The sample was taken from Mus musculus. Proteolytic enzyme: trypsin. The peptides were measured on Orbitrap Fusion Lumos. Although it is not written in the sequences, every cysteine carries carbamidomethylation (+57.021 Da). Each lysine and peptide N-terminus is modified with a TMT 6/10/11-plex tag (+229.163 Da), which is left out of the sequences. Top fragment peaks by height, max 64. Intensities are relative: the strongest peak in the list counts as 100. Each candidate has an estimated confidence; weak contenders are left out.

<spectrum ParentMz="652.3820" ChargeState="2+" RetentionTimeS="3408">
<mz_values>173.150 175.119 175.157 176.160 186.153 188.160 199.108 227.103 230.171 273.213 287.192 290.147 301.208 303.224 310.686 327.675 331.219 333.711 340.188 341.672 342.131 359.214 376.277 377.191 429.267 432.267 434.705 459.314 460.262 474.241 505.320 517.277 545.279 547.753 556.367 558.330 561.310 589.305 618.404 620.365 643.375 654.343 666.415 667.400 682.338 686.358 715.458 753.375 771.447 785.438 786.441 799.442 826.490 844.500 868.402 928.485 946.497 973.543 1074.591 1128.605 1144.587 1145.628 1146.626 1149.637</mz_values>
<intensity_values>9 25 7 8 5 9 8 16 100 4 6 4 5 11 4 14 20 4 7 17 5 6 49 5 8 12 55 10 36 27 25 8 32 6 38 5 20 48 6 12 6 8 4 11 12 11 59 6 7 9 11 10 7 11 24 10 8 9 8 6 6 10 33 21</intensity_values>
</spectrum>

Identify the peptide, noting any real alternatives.
TEEPIEK (almost certain, 99%)

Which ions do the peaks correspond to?
230.171 = tag ion, 303.224 = a1, 331.219 = b1, 340.188 = internal-EPI, 376.277 = y1, 432.267 = a2, 460.262 = b2, 505.320 = y2, 561.310 = a3, 589.305 = b3, 618.404 = y3, 643.375 = prec-H2O^2+, 686.358 = b4, 715.458 = y4, 771.447 = a5, 799.442 = b5, 826.490 = y5-H2O, 844.500 = y5, 928.485 = b6, 973.543 = y6

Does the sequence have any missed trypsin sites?
Zero.

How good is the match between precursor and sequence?
The expected m/z is 652.3791, making the error +4.4 ppm.